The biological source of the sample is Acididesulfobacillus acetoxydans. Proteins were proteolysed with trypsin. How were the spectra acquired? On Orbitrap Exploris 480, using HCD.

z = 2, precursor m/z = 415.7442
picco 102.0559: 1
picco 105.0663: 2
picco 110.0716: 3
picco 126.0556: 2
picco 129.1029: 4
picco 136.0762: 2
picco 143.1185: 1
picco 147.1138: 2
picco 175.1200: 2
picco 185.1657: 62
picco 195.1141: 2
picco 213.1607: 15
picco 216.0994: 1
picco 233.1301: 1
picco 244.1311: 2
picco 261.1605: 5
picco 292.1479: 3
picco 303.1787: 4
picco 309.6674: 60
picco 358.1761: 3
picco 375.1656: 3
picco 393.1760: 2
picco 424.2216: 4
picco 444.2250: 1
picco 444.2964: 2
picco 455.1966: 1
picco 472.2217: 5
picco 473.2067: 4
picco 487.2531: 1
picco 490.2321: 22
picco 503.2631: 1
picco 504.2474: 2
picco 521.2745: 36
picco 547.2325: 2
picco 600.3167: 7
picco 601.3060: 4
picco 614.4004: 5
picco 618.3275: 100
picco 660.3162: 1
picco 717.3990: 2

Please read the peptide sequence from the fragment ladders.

Converting the precursor at m/z 415.7442 (2+) to neutral mass gives 829.474 Da.

The y ladder begins at 19.018 (water plus a proton) and is read from the C-terminus:
y1 147.1138: +128.0960 = K
y2 261.1605: +114.0467 = N
y3 424.2216: +163.0611 = Y
y4 521.2745: +97.0529 = P
y5 618.3275: +97.0530 = P
y6 717.3990: +99.0715 = V
Remainder from the last y ion to MH+: 113.08 = L/I

So the match is IVPPYNK, and its mass works out to 829.470 Da. Caveat: nothing in these steps tells L from I.

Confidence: 0.99
Explained peaks: 129.1029: y1-H2O, 136.0762: Imm-Y, 147.1138: y1, 185.1657: a2, 195.1141: PP internal, 213.1607: b2, 244.1311: y2-NH3, 261.1605: y2, 309.6674: y5++, 358.1761: PPY internal, 375.1656: PYN internal, 424.2216: y3, 472.2217: PPYN internal, 503.2631: y4-H2O, 504.2474: y4-NH3, 521.2745: y4, 601.3060: y5-NH3, 618.3275: y5, 717.3990: y6